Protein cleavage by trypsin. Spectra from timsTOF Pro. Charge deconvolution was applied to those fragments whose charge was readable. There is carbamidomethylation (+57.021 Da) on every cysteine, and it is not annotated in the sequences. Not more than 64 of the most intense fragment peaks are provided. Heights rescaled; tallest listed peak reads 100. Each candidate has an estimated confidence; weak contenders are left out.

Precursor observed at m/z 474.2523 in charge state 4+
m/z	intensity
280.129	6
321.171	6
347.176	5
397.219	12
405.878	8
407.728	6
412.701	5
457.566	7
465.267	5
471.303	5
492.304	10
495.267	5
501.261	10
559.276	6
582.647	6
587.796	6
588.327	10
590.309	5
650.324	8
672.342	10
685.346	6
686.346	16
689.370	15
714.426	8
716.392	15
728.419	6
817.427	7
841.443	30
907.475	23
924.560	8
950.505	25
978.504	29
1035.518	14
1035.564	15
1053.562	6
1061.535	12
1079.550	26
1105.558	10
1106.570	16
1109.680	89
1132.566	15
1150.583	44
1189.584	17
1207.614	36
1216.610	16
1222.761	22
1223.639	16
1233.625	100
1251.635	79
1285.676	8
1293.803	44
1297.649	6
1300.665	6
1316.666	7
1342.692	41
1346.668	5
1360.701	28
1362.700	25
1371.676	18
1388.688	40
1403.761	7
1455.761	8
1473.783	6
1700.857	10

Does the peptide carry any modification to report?
None to report.

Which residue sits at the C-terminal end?
Phenylalanine, written F.

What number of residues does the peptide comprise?
16 amino acid residues.

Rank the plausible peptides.
RRPVMSNHTATHILNF [secure, 98%]

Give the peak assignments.
- 280.129: y2
- 492.304: b4-NH3
- 501.261: b13³⁺
- 841.443: b7
- 950.505: a8
- 978.504: b8
- 1061.535: b9-H2O
- 1079.550: b9
- 1150.583: b10
- 1223.639: a11
- 1233.625: b11-H2O
- 1251.635: b11
- 1360.701: a12
- 1371.676: b12-NH3
- 1388.688: b12